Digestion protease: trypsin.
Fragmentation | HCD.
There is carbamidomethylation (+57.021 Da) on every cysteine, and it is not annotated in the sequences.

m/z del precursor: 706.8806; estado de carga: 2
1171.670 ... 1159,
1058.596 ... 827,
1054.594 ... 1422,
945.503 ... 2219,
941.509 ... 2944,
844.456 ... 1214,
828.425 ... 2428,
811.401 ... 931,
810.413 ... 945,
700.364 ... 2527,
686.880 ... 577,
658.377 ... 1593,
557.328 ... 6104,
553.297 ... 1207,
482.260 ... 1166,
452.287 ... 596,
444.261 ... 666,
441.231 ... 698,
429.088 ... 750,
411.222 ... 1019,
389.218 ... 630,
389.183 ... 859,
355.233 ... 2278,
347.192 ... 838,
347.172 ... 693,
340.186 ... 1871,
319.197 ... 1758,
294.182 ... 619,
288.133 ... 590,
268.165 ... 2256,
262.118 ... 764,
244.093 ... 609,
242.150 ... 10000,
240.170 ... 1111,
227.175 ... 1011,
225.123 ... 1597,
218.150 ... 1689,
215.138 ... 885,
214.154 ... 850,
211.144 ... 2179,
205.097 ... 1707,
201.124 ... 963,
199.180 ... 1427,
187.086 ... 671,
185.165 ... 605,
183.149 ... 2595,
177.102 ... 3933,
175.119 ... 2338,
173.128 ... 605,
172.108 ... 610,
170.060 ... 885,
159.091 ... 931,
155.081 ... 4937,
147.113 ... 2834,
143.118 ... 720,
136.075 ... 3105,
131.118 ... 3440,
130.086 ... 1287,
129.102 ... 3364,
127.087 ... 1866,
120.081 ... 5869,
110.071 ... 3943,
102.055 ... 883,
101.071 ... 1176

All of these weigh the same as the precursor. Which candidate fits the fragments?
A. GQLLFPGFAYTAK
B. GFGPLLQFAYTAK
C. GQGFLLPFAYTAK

B (GFGPLLQFAYTAK).

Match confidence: confident, 99%
Assigned peaks: 101.071 -> Q immonium | 120.081 -> F immonium | 129.102 -> y1-H2O | 130.086 -> y1-NH3 | 136.075 -> Y immonium | 147.113 -> y1 | 177.102 -> a2 | 187.086 -> b2-H2O | 201.124 -> y2-NH3 | 205.097 -> b2 | 218.150 -> y2 | 262.118 -> b3 | 268.165 -> internal GPL | 319.197 -> y3 | 347.172 -> internal QFA | 355.233 -> internal LLQ | 389.218 -> internal LQF | 452.287 -> internal PLLQ | 482.260 -> y4 | 553.297 -> y5 | 700.364 -> y6 | 810.413 -> y7-H2O | 811.401 -> y7-NH3 | 828.425 -> y7 | 941.509 -> y8 | 1054.594 -> y9